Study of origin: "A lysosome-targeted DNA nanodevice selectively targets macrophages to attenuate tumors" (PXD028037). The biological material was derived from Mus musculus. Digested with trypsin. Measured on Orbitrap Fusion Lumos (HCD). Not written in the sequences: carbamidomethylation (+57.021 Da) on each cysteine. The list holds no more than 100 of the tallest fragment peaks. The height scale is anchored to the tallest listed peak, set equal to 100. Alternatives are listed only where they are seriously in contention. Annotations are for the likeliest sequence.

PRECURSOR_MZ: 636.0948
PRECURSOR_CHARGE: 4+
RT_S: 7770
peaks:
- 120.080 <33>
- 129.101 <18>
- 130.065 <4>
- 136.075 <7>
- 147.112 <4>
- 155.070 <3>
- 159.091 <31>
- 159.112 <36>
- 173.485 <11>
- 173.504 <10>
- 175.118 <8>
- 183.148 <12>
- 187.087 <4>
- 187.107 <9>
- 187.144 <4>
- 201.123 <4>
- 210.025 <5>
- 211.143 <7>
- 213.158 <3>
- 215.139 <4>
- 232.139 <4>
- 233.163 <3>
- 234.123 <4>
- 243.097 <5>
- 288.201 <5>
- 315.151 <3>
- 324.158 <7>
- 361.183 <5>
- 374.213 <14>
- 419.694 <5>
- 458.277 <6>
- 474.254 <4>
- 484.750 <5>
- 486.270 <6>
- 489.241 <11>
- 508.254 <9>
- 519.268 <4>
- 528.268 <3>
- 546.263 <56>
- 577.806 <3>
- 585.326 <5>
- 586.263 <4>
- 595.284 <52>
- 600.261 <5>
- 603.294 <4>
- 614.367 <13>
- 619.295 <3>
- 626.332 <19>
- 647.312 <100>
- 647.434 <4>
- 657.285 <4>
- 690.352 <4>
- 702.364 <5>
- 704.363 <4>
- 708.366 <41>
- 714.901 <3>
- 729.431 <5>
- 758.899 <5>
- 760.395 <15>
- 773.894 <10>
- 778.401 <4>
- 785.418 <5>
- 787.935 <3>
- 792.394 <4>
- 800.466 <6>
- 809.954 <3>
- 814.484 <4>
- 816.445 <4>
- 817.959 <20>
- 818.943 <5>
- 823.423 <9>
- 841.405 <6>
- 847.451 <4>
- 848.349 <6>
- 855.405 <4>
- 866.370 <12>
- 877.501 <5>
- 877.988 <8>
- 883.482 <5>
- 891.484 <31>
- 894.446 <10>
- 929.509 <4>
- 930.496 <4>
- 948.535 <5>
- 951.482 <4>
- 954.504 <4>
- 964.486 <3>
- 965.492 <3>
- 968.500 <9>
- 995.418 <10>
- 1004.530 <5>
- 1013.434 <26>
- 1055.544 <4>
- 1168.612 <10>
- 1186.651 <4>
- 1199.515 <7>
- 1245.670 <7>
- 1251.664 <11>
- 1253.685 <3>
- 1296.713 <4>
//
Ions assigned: y1 = 175.118; y3 = 374.213; y4 = 489.241; y5 = 546.263; y6 = 647.312; y6^2 = 324.158; y7 = 760.395; y9 = 964.486; y12 = 1245.670; b7 = 855.405; b8 = 968.500; b8^2 = 484.750; b9 = 1055.544; b9^2 = 528.268; b10 = 1168.612; b11 = 1296.713; b15^2 = 817.959; b16^2 = 891.484; y6-H2O^2 = 315.151; b7-NH3^2 = 419.694; b8-NH3 = 951.482; b9-H2O^2 = 519.268; internal PIAGF = 486.270; F immonium = 120.080; y9 iso1 = 965.492
Possible identities:
1) AKHDQQFLSLKPIAGFITGDQAR [0.99]
PTMs: none; Formula: C114H181N33O33; Backbone bonds with an ion: 13 of 22; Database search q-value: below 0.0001; Protein: Intersectin-1 (Itsn1, Q9Z0R4); Location: 23-45; Order not shown by the fragments: A1-F7, P12-A14, Q21-A22